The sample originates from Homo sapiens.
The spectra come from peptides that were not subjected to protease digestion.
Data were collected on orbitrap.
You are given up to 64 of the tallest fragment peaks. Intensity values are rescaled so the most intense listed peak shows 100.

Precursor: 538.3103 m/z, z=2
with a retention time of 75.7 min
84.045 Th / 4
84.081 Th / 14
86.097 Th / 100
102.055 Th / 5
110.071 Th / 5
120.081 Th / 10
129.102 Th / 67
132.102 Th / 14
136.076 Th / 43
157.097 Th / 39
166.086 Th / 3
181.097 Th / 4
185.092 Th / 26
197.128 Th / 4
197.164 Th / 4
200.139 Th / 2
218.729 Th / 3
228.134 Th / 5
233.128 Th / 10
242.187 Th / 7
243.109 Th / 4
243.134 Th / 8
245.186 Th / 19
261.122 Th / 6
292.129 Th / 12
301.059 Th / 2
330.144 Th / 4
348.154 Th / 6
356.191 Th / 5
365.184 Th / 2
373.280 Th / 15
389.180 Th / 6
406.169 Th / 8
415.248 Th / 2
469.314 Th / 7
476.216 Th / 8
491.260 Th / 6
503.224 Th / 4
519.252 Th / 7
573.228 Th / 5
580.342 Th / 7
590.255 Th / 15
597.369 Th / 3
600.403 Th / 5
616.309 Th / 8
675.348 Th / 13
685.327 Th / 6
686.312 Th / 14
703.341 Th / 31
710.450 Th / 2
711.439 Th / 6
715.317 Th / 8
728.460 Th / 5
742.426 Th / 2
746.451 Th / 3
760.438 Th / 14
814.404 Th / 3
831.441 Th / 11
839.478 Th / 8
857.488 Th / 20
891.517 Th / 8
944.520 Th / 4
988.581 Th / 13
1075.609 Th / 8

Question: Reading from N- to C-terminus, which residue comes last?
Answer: That is leucine or isoleucine (L/I).

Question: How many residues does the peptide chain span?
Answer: The peptide has 9 residues.

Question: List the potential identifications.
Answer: SPYQNIKIL
Confidence in the match: 99%

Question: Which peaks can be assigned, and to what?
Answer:
y1: 132.102
y2: 245.186
y3: 373.280
y5: 600.403
y6: 728.460
y8: 988.581
b2: 185.092
b3: 348.154
b4: 476.216
b5: 590.255
b6: 703.341
b7: 831.441
b8: 944.520
y6-NH3: 711.439
b3-H2O: 330.144
b5-NH3: 573.228
b6-H2O: 685.327
b6-NH3: 686.312
b7-NH3: 814.404
a2: 157.097
a6: 675.348
precursor: 1075.609
int NI-CO: 200.139
int NI: 228.134
int PY-CO: 233.128
int IK: 242.187
int QN: 243.109
int PY: 261.122
int YQ: 292.129
int QNI: 356.191
int PYQ: 389.180
int YQN: 406.169
int NIKI: 469.314
int PYQN: 503.224
int YQNI: 519.252
int PYQNI: 616.309
imm Q-NH3: 84.045
imm K-NH3: 84.081
imm L/I: 86.097
imm Y: 136.076